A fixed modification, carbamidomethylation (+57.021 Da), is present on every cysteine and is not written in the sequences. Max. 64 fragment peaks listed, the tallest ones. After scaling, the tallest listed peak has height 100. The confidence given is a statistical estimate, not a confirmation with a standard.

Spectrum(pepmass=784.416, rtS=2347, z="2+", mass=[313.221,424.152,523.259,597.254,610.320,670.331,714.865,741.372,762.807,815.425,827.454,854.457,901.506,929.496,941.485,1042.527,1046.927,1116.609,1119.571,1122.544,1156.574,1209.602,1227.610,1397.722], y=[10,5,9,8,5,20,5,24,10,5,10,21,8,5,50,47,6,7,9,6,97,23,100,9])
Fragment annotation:
y4 523.259
y5 +F 670.331
y6 +A 741.372
y7 +L 854.457
y8 +S 941.485
y9 +T 1042.527
y10 +N 1156.574
y11 +A 1227.610
y13 +GL 1397.722
b9 827.454
y11-H2O 1209.602
b7-NH3 610.320
Match: GIGLANTSLAFFSNR (99%)
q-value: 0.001; Precursor neutral mass: 1566.817 Da; Specificity: one end was not made by the enzyme; Order not fixed by the main ion series: G1-I2, G3-L4, F12-R15

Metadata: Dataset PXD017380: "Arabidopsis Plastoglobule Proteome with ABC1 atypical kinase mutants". Sample species: Arabidopsis thaliana. Conditions of this sample: strain: Col-0; time: 2.5 weeks growth; medium: soil, 16 hour photoperiod. Proteins were digested with trypsin. Measurements were performed with Q Exactive as the instrument.